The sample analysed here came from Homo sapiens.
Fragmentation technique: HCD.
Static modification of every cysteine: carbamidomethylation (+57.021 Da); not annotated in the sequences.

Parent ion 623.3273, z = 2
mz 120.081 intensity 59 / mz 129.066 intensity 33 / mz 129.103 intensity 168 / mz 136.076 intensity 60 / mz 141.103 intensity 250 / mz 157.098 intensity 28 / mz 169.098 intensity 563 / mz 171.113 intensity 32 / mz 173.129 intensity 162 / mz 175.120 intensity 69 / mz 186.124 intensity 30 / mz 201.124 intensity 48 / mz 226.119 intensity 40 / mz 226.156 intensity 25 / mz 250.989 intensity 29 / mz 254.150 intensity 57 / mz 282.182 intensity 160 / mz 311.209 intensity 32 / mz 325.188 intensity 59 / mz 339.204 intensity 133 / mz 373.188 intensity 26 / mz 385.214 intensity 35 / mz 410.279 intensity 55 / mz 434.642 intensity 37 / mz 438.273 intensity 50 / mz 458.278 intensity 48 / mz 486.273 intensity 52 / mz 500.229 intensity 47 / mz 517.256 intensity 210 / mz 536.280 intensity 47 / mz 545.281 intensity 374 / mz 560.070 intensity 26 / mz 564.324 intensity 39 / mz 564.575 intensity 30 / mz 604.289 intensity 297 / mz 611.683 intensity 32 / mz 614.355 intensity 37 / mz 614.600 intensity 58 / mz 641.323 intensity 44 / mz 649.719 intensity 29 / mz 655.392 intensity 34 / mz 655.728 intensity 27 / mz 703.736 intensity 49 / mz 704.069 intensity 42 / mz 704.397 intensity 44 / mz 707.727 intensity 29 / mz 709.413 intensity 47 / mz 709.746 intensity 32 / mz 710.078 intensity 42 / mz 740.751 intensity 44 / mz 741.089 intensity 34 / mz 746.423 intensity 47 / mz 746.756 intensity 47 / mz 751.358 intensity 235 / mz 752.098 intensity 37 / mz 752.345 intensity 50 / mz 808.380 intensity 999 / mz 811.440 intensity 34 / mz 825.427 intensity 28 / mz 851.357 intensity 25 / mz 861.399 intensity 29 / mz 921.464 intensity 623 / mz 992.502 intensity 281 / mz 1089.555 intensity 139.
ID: GVPALGFSPMNR
Chance of being right: 99%
Chemical formula: C55H88N16O15S
Calculated mass: 1244.6336 Da
Bonds covered: 8 of 11
Protein match: Aminoacylase-1 (ACY1, Q03154)
Species: Homo sapiens
Stretches of unproven order: G1-V2, P9-N11
Fragment annotation:
mz 120.081 intensity 59 = immonium F / mz 129.066 intensity 33 = ? / mz 129.103 intensity 168 = a(2) / mz 136.076 intensity 60 = ? / mz 141.103 intensity 250 = int PA-CO / mz 157.098 intensity 28 = b(2) / mz 169.098 intensity 563 = int PA / mz 171.113 intensity 32 = int LG / mz 173.129 intensity 162 = ? / mz 175.120 intensity 69 = y(1) / mz 186.124 intensity 30 = ? / mz 201.124 intensity 48 = ? / mz 226.119 intensity 40 = ? / mz 226.156 intensity 25 = a(3) / mz 250.989 intensity 29 = ? / mz 254.150 intensity 57 = b(3) / mz 282.182 intensity 160 = int PAL / mz 311.209 intensity 32 = ? / mz 325.188 intensity 59 = b(4) / mz 339.204 intensity 133 = int PALG / mz 373.188 intensity 26 = ? / mz 385.214 intensity 35 = ? / mz 410.279 intensity 55 = a(5) / mz 434.642 intensity 37 = ? / mz 438.273 intensity 50 = b(5) / mz 458.278 intensity 48 = ? / mz 486.273 intensity 52 = int PALGF / mz 500.229 intensity 47 = y(4)-NH3 / mz 517.256 intensity 210 = y(4) / mz 536.280 intensity 47 = y(10)-H2O²⁺ / mz 545.281 intensity 374 = y(10)²⁺ / mz 560.070 intensity 26 = ? / mz 564.324 intensity 39 = ? / mz 564.575 intensity 30 = ? / mz 604.289 intensity 297 = y(5) / mz 611.683 intensity 32 = ? / mz 614.355 intensity 37 = ? / mz 614.600 intensity 58 = ? / mz 641.323 intensity 44 = ? / mz 649.719 intensity 29 = ? / mz 655.392 intensity 34 = ? / mz 655.728 intensity 27 = ? / mz 703.736 intensity 49 = ? / mz 704.069 intensity 42 = ? / mz 704.397 intensity 44 = ? / mz 707.727 intensity 29 = ? / mz 709.413 intensity 47 = ? / mz 709.746 intensity 32 = ? / mz 710.078 intensity 42 = ? / mz 740.751 intensity 44 = ? / mz 741.089 intensity 34 = ? / mz 746.423 intensity 47 = ? / mz 746.756 intensity 47 = ? / mz 751.358 intensity 235 = y(6) / mz 752.098 intensity 37 = ? / mz 752.345 intensity 50 = ? / mz 808.380 intensity 999 = y(7) / mz 811.440 intensity 34 = ? / mz 825.427 intensity 28 = ? / mz 851.357 intensity 25 = ? / mz 861.399 intensity 29 = ? / mz 921.464 intensity 623 = y(8) / mz 992.502 intensity 281 = y(9) / mz 1089.555 intensity 139 = y(10).